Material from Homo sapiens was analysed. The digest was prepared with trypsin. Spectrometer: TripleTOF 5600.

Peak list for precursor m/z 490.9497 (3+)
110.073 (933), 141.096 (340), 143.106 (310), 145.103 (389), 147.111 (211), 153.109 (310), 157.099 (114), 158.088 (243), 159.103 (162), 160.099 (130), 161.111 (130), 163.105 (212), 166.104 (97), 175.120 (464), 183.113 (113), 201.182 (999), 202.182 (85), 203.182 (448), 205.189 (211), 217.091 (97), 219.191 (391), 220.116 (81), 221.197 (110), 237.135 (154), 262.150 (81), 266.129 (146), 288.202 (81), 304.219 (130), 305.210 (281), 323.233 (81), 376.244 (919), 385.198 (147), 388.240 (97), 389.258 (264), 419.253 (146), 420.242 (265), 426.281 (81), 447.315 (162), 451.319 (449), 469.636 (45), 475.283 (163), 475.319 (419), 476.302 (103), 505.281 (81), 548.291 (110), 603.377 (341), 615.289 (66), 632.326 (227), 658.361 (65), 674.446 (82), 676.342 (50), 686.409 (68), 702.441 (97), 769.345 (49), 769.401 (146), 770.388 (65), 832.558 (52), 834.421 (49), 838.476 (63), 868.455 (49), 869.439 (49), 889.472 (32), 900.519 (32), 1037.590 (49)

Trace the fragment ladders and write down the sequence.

At charge 3+, a precursor m/z of 490.9497 gives a neutral mass of 1469.827 Da.

y series, C-terminal end first, starting from the mass of water plus a proton (19.018):
y1 175.120: +156.102 = R
y2 288.202: +113.082 = L/I
y3 389.258: +101.056 = T
y5 632.326: +243.068 = tentatively D + Q, or E + N, order unknown
y6 769.401: +137.075 = H
y7 868.455: +99.054 = V
What is left from the last y ion to MH+: 602.38 = an open gap

b ladder, starting at 1.007 for a proton, read from the N-terminus:
b1 376.244: +375.237 = A with the terminal +304.21
b2 475.319: +99.075 = V
b3 603.377: +128.058 = Q
b4 702.441: +99.064 = V

Reading, N- to C-terminus: [iTRAQ8plex]-AVQVH<gap 243.068>TLR (unresolved stretches are given as masses). Any L could be I.

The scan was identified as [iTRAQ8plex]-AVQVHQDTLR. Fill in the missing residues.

243.068: QD, 243.086 by calculation
The whole peptide comes to 1469.826 Da, against 1469.827 measured.

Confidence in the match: secure, 99%
Fragment ions: 110.073: H immonium, 175.120: y1, 288.202: y2, 305.210: intact tag, 376.244: b1, 385.198: y6 2+, 389.258: y3, 447.315: a2, 475.283: b6-H2O 2+, 475.319: b2, 548.291: y9 2+, 603.377: b3, 632.326: y5, 674.446: a4, 702.441: b4, 769.401: y6, 868.455: y7